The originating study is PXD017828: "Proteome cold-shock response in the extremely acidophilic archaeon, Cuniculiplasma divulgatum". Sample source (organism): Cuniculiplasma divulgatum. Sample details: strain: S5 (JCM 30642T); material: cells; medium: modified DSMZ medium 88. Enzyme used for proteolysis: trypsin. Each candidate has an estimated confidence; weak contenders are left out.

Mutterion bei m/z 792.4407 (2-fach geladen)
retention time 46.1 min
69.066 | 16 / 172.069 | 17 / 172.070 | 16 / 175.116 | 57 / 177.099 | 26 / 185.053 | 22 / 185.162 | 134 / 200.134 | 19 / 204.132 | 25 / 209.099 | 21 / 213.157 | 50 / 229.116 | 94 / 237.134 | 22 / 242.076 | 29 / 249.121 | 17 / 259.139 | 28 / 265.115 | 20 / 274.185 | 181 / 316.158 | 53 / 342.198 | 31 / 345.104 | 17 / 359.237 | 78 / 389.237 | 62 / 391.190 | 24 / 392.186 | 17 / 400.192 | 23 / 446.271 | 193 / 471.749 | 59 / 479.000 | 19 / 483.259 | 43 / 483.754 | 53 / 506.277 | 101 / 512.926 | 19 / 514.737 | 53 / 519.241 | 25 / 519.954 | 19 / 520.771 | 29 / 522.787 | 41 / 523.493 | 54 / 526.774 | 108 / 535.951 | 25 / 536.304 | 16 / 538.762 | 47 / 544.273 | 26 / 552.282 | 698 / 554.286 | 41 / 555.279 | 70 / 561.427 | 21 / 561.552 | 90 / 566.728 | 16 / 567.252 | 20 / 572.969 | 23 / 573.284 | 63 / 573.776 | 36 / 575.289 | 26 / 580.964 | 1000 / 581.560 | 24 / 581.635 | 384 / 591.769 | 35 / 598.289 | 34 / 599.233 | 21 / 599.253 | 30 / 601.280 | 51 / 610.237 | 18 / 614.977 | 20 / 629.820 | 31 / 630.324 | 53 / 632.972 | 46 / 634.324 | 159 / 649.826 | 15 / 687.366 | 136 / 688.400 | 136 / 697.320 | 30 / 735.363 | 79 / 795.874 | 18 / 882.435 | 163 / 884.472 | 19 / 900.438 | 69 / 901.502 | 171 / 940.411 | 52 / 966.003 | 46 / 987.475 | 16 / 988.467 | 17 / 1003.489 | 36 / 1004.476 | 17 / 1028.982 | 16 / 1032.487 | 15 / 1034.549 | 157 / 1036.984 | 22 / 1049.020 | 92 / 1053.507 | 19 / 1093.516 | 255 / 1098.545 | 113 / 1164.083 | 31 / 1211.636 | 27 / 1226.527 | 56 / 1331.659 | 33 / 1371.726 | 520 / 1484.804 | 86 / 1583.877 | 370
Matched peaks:
175.12 y1
185.16 a2
213.16 b2
274.19 y2
446.27 b8-NH3^2
575.29 y5
629.82 y11^2
1003.49 y9
1371.73 y12
1484.80 y13
1583.88 prec
Assignment: VILVRPETTADDVR (0.99)
Modifications: none; Monoisotopic mass: 1582.8679 Da; Intensity explained: 21%; Bonds covered: 7 of 13; Protein: pyruvate, phosphate dikinase (CPM_0519, A0A1N5TF93); Protein positions: 423-436; Protein's organism: Cuniculiplasma divulgatum; Order taken from the database: V4-R5, P6-T9, A10-D12